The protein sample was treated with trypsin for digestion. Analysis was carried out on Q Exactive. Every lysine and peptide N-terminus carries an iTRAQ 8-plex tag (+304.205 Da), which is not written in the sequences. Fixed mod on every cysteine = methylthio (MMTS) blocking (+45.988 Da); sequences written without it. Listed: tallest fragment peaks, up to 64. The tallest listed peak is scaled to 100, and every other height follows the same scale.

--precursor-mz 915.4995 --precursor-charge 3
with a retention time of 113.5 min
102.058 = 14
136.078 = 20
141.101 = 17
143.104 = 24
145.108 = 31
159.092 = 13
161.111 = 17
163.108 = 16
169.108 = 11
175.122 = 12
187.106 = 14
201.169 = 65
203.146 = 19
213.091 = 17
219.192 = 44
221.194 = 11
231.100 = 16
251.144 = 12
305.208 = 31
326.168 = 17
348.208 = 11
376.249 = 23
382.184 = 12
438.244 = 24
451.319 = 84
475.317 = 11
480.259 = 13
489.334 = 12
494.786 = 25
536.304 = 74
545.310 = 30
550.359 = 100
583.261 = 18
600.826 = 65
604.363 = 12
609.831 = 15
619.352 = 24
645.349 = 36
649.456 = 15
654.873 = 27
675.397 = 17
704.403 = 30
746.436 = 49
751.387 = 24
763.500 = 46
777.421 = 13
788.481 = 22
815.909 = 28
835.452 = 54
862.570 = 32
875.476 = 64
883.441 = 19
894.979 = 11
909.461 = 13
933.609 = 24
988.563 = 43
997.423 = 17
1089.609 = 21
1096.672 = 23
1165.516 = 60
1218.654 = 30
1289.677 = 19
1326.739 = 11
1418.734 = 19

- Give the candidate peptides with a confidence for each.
  SSAPVELTEAETEYAVNVVK (firm)

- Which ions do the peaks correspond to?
  136.078 imm(Y)
451.319 y1+
649.456 y3+
654.873 y9-H2O++
746.436 b5+
763.500 y4+
862.570 y5+
875.476 b6+
933.609 y6+
988.563 b7+
1089.609 b8+
1096.672 y7+
1218.654 b9+
1418.734 b11+

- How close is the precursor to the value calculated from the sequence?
  Error in ppm: +0.9 (calculated m/z 915.4986).

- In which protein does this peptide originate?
  Coatomer subunit gamma (Lalb_Chr01g0002591, A0A6A4R306, Lupinus albus), residues 642 to 661; the same sequence is also encoded elsewhere (other genes: 2).